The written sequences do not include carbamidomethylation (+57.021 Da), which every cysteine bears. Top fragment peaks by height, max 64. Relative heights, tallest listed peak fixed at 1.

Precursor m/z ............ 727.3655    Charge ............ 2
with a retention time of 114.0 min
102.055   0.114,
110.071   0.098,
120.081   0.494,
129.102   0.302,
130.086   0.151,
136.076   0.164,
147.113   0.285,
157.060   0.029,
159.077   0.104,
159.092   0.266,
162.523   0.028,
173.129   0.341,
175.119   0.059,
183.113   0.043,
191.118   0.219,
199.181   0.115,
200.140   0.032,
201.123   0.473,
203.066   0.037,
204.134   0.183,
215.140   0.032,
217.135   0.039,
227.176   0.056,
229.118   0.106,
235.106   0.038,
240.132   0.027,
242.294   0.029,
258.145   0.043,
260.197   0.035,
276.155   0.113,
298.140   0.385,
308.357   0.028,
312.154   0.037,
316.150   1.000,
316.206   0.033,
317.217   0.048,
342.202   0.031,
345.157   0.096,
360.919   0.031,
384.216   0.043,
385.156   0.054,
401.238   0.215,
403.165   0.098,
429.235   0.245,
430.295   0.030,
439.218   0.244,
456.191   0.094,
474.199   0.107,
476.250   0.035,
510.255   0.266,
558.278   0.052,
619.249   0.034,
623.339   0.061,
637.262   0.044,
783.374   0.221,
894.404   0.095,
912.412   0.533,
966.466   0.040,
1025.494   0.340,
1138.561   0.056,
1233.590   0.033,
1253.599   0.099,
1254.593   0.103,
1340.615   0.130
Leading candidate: ISDLIECIAYEK, confident
Mods: only the fixed ones; Mass error: -0.4 ppm; Bond coverage: 10 of 11; Source protein: Transcription termination/antitermination protein NusA (nusA, P55977); Residues: 4-15; Observed mass: 1452.716 Da
Interpreted peaks:
147.113 y1
276.155 y2
439.218 y3
510.255 y4
623.339 y5
783.374 y6
912.412 y7
1025.494 y8
1253.599 y10
201.123 b2
316.150 b3
429.235 b4
129.102 y1-H2O
130.086 y1-NH3
258.145 y2-H2O
894.404 y7-H2O
183.113 b2-H2O
298.140 b3-H2O
173.129 a2
401.238 a4
199.181 int(LI-CO)
203.066 int(SD)
227.176 int(LI)
229.118 int(DL)
235.106 int(AY)
342.202 int(DLI)
345.157 int(CIA)
385.156 int(IEC-H2O)
403.165 int(IEC)
474.199 int(ECIA)
102.055 imm E
136.076 imm Y
1254.593 y10 isotope

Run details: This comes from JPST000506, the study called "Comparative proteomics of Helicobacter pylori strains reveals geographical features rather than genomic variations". enzyme=trypsin.